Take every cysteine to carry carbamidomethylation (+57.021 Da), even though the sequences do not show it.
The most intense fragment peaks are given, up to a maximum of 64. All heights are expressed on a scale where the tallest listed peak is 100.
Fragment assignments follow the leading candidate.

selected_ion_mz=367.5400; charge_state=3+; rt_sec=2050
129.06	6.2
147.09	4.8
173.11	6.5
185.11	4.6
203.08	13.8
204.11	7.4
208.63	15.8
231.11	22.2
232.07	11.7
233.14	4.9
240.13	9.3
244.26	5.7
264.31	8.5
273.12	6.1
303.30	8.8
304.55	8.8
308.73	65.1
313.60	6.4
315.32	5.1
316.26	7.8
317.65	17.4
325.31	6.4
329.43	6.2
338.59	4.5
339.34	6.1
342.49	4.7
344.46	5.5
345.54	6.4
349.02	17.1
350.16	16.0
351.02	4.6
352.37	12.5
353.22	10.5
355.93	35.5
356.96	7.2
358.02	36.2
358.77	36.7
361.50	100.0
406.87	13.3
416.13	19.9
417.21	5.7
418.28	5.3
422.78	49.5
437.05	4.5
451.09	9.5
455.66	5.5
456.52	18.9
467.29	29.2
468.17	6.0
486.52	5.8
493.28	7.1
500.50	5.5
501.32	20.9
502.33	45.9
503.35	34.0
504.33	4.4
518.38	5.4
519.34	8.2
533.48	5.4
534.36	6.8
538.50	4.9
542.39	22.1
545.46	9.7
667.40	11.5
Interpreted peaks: 361.50 = precursor-H2O+++, 308.73 = y5++, 422.78 = y7++, 416.13 = y3+, 208.63 = y3++, 545.46 = y4+, 240.13 = b2-NH3+, 303.30 = y2+, 264.31 = y4-H2O++, 417.21 = y3+ isotope
Peptide: QQIDAEIKR (0.99)
Calculated monoisotopic mass: 1099.5986 Da
Mass error: -0.4 ppm
Explained intensity: 31%
Backbone bonds with an ion: 5 of 8
Taxon: Staphylococcus aureus
Observed mass: 1099.598 Da
Order not shown by the fragments: I3-D4, K8-R9

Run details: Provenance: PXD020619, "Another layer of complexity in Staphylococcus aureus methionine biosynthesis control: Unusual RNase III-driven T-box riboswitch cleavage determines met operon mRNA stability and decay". Sampled organism(s): Staphylococcus aureus subsp. aureus str. Newman. Peptides were produced with trypsin as the protease. Fragmentation = CID. Fragments were measured at unit resolution, so match them within 0.5 m/z.